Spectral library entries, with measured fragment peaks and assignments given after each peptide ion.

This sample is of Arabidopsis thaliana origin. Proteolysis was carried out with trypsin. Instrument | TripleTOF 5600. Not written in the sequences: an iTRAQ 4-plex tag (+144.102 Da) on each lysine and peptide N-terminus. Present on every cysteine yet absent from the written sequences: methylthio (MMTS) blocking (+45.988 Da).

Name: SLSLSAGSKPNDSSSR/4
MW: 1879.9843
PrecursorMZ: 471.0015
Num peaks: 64
110.066 18
112.082 10
131.077 14
145.105 37
145.116 10
163.120 11
175.117 17 y1
204.134 10
212.103 12 int PN
228.184 11
232.147 29
235.116 10
245.120 12 y2-NH3
280.171 14
291.204 30
291.216 27
291.227 13
301.195 18
316.692 11
327.117 10
329.214 11
345.222 19 b2
381.231 10
381.667 12 y7 2+
389.252 11
399.243 16
402.239 13
405.260 20
414.241 59 b3-H2O
414.261 19
418.199 14 y4-H2O
432.254 57 b3
436.201 15
436.219 36 y4
446.217 10 y12 3+
466.503 11 prec-H2O 4+
479.290 10
503.288 11
517.363 11
517.766 19 y8 2+
525.340 15
527.316 14
527.339 19 b4-H2O
527.364 11
545.338 41 b4
551.240 23 y5
611.291 10
614.366 55 b5-H2O
625.331 31
632.369 21 b5
660.314 19 y12-NH3 2+
665.279 18 y6
668.823 12 y12 2+
669.341 13
745.387 11
762.347 76 y7
773.396 23
941.007 21
1034.503 14
1119.681 17 b9
1121.571 21 y9
1161.591 11
1178.588 100 y10
1249.602 40 y11
Estimated confidence: 99%